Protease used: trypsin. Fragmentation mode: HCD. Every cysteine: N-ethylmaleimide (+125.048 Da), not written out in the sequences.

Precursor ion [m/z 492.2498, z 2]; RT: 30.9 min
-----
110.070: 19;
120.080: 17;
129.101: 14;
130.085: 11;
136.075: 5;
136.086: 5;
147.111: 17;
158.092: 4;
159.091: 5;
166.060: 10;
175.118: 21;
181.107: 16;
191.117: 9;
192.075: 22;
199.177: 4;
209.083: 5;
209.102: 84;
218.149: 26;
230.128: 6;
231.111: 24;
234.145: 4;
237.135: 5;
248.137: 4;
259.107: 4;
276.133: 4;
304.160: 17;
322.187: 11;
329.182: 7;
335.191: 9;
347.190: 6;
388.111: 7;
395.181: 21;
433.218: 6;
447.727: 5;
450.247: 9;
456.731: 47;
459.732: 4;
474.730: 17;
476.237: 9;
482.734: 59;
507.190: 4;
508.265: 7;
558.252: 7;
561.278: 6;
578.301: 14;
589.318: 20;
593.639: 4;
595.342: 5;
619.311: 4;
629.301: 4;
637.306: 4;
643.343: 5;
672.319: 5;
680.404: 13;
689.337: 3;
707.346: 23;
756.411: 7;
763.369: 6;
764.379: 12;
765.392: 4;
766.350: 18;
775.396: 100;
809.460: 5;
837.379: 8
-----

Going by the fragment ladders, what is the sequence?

Precursor m/z = 492.2498, charge = 2+, neutral mass = 982.485 Da.

Series: y; read from: C-terminus; start: water plus a proton (19.018):
y1 147.111: +128.093 = K
y2 218.149: +71.038 = A
y3 347.190: +129.041 = E
y4 476.237: +129.047 = E
y5 589.318: +113.081 = L/I
y6 775.396: +186.078 = W
Step from the final y ion to the whole peptide (MH+): 208.10 = a gap, perhaps A + H

With a proton (1.007) as the starting point, the b ladder from the N-terminus reads:
b2 209.102: +208.095 = a gap, perhaps A + H
b3 395.181: +186.079 = W
b4 508.265: +113.084 = L/I
b5 637.306: +129.041 = E
b6 766.350: +129.044 = E
b7 837.379: +71.029 = A
Difference between MH+ less water and the last b ion: 128.10 = K

The steps fix <208.095>WLEEAK, where a mass stands for residues that they leave open. L stands for leucine or isoleucine, which have the same mass.

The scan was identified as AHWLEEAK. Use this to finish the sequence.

208.095 = AH (calculated 208.096)
Total: 982.487 Da calculated, 982.485 Da from the precursor.

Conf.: 99%
Labelled peaks:
y1 +K 147.111
y2 +A 218.149
y3 +E 347.190
y4 +E 476.237
y5 +L 589.318
y6 +W 775.396
y7^2+ +H 456.731
b2 +AH 209.102
b3 +W 395.181
b4 +L 508.265
b5 +E 637.306
b6 +E 766.350
b7 +A 837.379
y1-18 129.101
y1-17 130.085
y3-18 329.182
y7-18^2+ 447.727
a2 181.107
internal-WLEE 558.252
immonium H 110.070
immonium W 159.091